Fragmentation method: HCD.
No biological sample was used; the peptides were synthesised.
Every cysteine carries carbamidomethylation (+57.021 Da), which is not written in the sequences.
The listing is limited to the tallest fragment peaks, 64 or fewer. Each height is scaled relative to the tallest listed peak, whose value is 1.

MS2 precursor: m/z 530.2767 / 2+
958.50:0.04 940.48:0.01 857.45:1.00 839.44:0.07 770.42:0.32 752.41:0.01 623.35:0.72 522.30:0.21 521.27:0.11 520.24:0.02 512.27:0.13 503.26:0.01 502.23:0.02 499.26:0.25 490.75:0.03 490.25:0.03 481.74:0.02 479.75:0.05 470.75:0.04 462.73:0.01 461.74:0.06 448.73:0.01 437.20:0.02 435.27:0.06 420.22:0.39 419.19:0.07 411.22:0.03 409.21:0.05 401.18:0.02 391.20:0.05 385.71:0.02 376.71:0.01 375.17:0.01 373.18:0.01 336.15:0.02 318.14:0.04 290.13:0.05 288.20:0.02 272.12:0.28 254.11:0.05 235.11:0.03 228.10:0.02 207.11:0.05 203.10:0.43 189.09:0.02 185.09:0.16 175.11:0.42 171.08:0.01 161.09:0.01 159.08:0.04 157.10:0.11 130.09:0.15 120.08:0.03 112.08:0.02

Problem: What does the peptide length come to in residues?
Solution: The peptide has 9 residues.

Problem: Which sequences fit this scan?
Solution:
1) TTSFTSFIR: 99%

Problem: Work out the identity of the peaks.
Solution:
y2 +IR	288.20
y3 +F	435.27
y4 +S	522.30
y5 +T	623.35
y6 +F	770.42
y6++	385.71
y7 +S	857.45
y8 +T	958.50
y8++	479.75
b2 +TT	203.10
b3 +S	290.13
b4 +F	437.20
y6-H2O	752.41
y6-H2O++	376.71
y7-H2O	839.44
y7-H2O++	420.22
y8-H2O	940.48
y8-H2O++	470.75
b2-H2O	185.09
b3-H2O	272.12
b4-H2O	419.19
b5-H2O	520.24
a2	175.11
a4	409.21
p-H2O++	521.27
int(TS-CO)	161.09
int(TS-H2O)	171.08
int(TS)	189.09
int(SF-CO)	207.11
int(SF)	235.11
int(TSF-H2O)	318.14
int(TSF)	336.15
immonium F	120.08

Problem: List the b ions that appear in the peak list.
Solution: b2, b3 and b4.

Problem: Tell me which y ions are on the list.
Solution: y2, y3, y4, y5, y6, y7 and y8.